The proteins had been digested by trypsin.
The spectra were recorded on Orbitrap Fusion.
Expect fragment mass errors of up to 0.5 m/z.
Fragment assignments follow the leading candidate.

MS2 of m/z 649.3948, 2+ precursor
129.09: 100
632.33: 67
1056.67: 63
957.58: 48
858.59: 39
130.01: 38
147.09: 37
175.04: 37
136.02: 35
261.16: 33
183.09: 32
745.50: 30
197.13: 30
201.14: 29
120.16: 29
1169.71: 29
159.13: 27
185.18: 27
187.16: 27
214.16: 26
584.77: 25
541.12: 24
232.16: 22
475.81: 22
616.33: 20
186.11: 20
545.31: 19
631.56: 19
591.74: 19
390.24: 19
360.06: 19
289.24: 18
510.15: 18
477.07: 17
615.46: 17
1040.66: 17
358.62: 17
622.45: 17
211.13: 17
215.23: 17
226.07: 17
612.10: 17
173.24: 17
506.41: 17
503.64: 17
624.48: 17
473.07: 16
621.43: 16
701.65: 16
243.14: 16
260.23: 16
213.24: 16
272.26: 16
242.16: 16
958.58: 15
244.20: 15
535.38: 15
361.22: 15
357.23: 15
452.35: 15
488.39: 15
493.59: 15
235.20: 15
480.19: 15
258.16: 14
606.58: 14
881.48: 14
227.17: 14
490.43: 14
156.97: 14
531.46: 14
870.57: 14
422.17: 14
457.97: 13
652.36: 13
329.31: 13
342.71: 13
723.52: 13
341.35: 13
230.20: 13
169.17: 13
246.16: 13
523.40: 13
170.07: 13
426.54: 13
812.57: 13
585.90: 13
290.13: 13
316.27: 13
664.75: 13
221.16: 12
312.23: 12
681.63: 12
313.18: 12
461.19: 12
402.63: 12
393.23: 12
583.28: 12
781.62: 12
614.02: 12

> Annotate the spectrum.
175.04: y1 +R, 361.22: y3 +GE, 632.33: y6 +PSS, 745.50: y7 +L, 858.59: y8 +I, 957.58: y9 +V, 1056.67: y10 +V, 1169.71: y11 +I, 242.16: b2 +KI, 341.35: b3 +V, 214.16: a2, 535.38: y5 or b5-H2O, 958.58: y9 isotope

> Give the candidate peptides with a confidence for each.
* KIVVILPSSGER	0.99

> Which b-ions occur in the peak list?
b2 and b3.